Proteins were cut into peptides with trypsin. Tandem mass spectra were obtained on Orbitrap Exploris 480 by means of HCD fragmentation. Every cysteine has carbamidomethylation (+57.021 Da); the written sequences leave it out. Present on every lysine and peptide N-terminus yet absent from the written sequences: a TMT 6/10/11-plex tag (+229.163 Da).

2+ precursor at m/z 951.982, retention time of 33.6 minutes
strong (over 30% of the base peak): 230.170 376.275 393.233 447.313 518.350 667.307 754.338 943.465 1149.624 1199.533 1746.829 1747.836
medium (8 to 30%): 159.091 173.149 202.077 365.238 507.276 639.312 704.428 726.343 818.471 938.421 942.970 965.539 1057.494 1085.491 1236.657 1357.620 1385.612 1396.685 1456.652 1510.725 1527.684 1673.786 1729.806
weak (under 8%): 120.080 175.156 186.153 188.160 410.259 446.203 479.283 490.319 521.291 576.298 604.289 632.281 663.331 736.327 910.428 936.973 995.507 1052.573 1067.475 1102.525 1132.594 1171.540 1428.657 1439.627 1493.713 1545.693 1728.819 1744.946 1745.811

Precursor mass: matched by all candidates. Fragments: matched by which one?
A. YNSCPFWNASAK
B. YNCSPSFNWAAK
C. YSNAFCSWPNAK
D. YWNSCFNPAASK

Option: B; peptide: YNCSPSFNWAAK. b and y ion matches: 11 for A, 21 for B, 6 for C and 4 for D.

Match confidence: 99%
Assignments: 120.080 imm(F) | 159.091 imm(W) | 230.170 whole tag | 365.238 a1+ | 376.275 y1+ | 393.233 b1+ | 446.203 internal-PSFN | 447.313 y2+ | 479.283 a2+ | 507.276 b2+ | 518.350 y3+ | 632.281 internal-PSFNW | 639.312 a3+ | 667.307 b3+ | 704.428 y4+ | 726.343 a4+ | 736.327 b4-H2O+ | 754.338 b4+ | 818.471 y5+ | 910.428 a6+ | 938.421 b6+ | 942.970 precursor-H2O++ | 943.465 precursor-NH3++ | 965.539 y6+ | 1052.573 y7+ | 1057.494 a7+ | 1067.475 b7-H2O+ | 1085.491 b7+ | 1132.594 y8-NH3+ | 1149.624 y8+ | 1171.540 a8+ | 1199.533 b8+ | 1236.657 y9+ | 1357.620 a9+ | 1385.612 b9+ | 1396.685 y10+ | 1428.657 a10+ | 1439.627 b10-NH3+ | 1456.652 b10+ | 1493.713 y11-NH3+ | 1510.725 y11+ | 1527.684 b11+